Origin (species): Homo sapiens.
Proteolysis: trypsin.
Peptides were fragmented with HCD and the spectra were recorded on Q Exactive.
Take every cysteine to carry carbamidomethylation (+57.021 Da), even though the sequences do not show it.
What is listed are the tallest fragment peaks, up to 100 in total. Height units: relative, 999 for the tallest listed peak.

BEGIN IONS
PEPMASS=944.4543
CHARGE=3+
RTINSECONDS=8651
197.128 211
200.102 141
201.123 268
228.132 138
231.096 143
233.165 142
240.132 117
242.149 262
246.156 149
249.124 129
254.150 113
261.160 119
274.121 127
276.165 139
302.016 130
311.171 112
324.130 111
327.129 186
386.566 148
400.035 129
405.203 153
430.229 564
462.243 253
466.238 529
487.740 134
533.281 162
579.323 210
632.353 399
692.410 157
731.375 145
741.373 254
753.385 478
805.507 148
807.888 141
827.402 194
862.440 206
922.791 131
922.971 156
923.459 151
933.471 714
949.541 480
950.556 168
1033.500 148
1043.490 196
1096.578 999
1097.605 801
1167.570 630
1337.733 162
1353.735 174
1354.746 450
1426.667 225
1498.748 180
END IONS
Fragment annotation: 276.165: y2; 462.243: y3; 533.281: y4; 632.353: y5; 862.440: y7; 933.471: y8; 1167.570: y10; 1426.667: y12; 324.130: b3; 827.402: b8; 487.740: b9++; 405.203: b8-H2O++; 1043.490: b10-H2O
Best candidate: DHAIAATFFSCIACVAYATEVAWTR (probable, 90%)
Elemental formula: C127H187N33O37S2; Precursor mass error: +7.2 ppm; Protein: Myeloid-associated differentiation marker (MYADM, Q96S97); Protein's organism: Homo sapiens